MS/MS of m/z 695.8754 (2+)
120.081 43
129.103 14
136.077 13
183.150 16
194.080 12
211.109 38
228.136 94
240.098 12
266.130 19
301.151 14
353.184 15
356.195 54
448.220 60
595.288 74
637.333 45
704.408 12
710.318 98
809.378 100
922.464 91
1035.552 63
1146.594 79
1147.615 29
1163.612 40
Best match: VQQLLVDFFN[Ammonia-loss]GK
How sure: 0.75
Measured neutral mass: 1389.736 Da
Matched peaks:
ion	m/z
immonium F	120.081
y1-H2O	129.103
b2-NH3	211.109
b2	228.136
y3	301.151
b3	356.195
y4	448.220
y5	595.288
y11-H2O++	637.333
y6	710.318
y7	809.378
y8	922.464
y9	1035.552
y10-NH3	1146.594
y10	1163.612

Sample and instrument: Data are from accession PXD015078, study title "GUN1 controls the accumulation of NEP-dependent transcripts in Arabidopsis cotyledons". Origin (species): Arabidopsis thaliana. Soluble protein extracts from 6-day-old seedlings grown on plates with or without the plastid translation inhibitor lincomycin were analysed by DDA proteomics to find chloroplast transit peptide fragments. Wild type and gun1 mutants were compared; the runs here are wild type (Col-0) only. Sample details: strain: Col-0; genotype: wild type; material: seedlings (cotyledons); treatment: lincomycin; time: 6 days after sowing; extract: soluble protein fraction. The proteins had been digested by trypsin. The mass spectrometer used for acquisition was Q Exactive.